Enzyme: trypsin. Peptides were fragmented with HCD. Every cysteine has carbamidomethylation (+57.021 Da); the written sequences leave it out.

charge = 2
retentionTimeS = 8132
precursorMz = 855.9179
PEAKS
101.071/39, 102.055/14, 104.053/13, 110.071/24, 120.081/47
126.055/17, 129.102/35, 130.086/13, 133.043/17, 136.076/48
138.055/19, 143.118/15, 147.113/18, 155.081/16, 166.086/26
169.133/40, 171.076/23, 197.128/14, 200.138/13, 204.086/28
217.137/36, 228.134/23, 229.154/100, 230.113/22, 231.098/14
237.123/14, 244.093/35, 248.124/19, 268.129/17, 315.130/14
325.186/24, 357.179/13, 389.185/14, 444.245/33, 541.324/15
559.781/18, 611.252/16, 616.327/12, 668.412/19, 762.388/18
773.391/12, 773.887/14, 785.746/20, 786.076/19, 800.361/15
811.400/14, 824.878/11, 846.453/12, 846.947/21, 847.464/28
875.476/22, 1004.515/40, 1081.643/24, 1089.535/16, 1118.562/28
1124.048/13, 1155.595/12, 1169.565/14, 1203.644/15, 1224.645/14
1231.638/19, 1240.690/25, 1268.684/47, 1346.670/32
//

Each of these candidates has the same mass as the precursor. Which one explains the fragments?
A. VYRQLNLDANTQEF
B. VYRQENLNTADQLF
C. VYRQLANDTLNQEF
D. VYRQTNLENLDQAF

Which one? D, VYRQTNLENLDQAF. Matched fragment ions of the b and y series: 2 for A, 4 for B, 2 for C and 11 for D.

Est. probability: 0.90
Fragment assignments: 101.07 is Imm-Q; 102.06 is Imm-E; 120.08 is Imm-F; 136.08 is Imm-Y; 166.09 is y1; 237.12 is y2; 315.13 is int DQA; 357.18 is int NLE; 559.78 is b9++; 616.33 is b10++; 762.39 is b6; 773.39 is b13++; 773.89 is b13++ isotope; 875.48 is b7; 1004.52 is b8; 1118.56 is b9; 1203.64 is a10; 1231.64 is b10; 1346.67 is b11